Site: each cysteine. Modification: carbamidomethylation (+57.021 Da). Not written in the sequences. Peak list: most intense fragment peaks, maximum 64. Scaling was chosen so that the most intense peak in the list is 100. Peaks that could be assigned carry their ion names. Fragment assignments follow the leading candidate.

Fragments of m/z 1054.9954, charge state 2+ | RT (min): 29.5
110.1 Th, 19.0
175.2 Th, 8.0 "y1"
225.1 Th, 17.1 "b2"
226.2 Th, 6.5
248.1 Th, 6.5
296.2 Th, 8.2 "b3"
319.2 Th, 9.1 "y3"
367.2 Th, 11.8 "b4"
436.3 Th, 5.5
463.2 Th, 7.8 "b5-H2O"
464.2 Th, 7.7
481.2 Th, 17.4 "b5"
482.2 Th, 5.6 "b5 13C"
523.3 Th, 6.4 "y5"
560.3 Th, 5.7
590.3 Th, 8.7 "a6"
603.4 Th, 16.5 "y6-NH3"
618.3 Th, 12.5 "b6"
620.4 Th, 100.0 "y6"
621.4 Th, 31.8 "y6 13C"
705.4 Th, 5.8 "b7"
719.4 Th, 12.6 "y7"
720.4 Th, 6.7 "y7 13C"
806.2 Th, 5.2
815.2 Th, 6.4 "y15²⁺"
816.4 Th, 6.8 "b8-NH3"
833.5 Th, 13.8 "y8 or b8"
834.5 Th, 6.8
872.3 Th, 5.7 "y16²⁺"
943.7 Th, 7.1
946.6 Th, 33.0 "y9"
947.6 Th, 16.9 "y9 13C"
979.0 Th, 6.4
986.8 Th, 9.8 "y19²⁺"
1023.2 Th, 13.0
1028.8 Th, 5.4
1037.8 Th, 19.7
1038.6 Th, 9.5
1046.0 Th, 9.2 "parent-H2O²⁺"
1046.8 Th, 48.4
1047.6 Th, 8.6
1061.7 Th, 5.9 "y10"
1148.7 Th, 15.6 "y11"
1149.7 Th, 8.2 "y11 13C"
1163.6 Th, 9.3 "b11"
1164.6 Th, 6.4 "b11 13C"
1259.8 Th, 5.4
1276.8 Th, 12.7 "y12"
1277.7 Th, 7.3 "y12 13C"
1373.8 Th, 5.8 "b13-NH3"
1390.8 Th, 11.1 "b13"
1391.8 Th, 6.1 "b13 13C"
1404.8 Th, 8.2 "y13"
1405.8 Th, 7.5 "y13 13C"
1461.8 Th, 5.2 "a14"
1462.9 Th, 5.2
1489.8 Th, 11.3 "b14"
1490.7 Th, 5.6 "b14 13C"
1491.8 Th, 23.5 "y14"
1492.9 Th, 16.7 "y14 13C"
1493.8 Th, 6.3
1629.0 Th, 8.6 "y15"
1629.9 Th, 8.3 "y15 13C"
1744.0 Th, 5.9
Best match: HSAANHSQQSDLNVPGFSGR
Confidence in the match: almost certain
Could also be: none found
PTMs: none
Explained intensity: 74%
Cleavages seen: 16 of 19

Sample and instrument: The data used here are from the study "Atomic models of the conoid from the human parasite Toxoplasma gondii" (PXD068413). This sample is of Toxoplasma gondii origin. Proteins were proteolysed with trypsin. Mass spectrometer: Orbitrap Eclipse. Fragment m/z values are accurate only to about 0.5.